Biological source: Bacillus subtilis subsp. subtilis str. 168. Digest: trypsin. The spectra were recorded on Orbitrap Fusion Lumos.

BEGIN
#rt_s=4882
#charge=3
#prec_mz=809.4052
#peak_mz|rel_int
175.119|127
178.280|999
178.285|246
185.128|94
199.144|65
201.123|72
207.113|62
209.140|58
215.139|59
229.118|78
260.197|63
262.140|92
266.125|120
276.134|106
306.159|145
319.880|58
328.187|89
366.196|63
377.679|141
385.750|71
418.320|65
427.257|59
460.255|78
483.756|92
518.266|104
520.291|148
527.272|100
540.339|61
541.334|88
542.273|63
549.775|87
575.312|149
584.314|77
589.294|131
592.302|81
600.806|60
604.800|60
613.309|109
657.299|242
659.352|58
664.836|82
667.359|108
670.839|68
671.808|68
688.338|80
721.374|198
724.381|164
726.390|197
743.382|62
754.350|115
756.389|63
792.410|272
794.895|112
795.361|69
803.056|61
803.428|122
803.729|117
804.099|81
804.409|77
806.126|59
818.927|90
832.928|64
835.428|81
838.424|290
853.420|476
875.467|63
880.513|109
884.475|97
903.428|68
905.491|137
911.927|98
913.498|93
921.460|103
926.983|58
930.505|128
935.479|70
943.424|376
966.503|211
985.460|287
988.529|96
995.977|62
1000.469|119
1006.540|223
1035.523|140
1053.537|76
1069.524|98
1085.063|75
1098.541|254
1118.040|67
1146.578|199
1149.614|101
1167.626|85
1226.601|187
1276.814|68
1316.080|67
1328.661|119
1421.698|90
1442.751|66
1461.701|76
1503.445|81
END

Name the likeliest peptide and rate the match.
HQIYDPVLSFQLM[+15.9949]NGFTLMR (near certain, 99%)

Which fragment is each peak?
853.420 b7+
838.424 y7+
985.460 y8+
1098.541 y9+
657.299 b5+
966.503 b8+
721.374 b12++
1226.601 y10+
724.381 y6+
520.291 y4+
306.159 y2+
377.679 b6++
1035.523 b9-H2O+
175.119 y1+
266.125 b2+
1328.661 b11+
803.729 p-NH3+++
754.350 b6+
794.895 b13++
667.359 y5+
518.266 b9-H2O++
921.460 y8-CH4SO+
527.272 b9++
483.756 b8++
549.775 y9++
664.836 b11++
1053.537 b9+
1118.040 b19-NH3++
542.273 b4+
995.977 b17-NH3++
600.806 b10++
604.800 y10-H2O++

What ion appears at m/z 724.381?
Peak m/z 724.381 -> y6+: the last 6 residues (GFTLMR), charge 1+.

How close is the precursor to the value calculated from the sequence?
The calculated m/z comes out at 809.4047, for an error of +0.6 ppm.

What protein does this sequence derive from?
Probable hydrolase YhcX (yhcX, P54608), residues 169 to 188.

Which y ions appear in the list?
y1, y2, y4, y5, y6, y7, y8, y9 and y10.